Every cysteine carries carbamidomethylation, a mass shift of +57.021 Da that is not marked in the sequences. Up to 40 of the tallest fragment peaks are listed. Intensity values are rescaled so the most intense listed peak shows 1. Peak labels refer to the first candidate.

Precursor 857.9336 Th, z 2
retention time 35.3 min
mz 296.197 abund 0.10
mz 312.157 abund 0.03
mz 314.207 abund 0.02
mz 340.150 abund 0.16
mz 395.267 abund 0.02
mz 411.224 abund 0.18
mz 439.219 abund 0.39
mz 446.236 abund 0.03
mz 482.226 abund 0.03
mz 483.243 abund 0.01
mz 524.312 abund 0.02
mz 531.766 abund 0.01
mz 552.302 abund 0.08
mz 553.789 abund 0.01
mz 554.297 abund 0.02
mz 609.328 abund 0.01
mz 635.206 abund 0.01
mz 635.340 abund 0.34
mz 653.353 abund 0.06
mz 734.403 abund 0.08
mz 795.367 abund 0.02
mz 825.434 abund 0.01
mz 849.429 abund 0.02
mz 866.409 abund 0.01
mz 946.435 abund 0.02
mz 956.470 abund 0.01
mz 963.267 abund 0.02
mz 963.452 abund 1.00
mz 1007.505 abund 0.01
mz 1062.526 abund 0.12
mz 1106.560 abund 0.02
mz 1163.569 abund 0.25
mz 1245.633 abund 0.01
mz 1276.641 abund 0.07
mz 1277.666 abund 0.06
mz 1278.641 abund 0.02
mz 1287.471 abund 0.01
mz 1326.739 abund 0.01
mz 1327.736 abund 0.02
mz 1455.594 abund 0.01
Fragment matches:
- int. VIT-H2O, 296.197
- a3, 312.157
- int. VIT, 314.207
- b3, 340.150
- a4, 411.224
- b4, 439.219
- y4, 446.236
- y9++, 482.226
- y10++, 531.766
- b5, 552.302
- b6-H2O, 635.340
- b6, 653.353
- b7-H2O, 734.403
- y7, 795.367
- p-NH3++, 849.429
- y8, 866.409
- y9-NH3, 946.435
- y9, 963.452
- y10, 1062.526
- y11, 1163.569
- y12, 1276.641
Matches:
- (pyro)-QEVVITVPASFDEAAR (confident)
Mods: cyclisation to pyroglutamate on the N-terminus
Matched intensity: 90%
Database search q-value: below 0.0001
Order not fixed by the main ion series: Q1-V3, S10-D12, E13-R16

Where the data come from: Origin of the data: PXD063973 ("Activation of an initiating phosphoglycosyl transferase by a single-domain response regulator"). Sample organism: Myxococcus xanthus DK 1622. Recorded for this sample: strain: DK1622 background; material: cells. The peptides come from proteins digested with trypsin. Spectra were recorded on Orbitrap Exploris 480 using HCD fragmentation.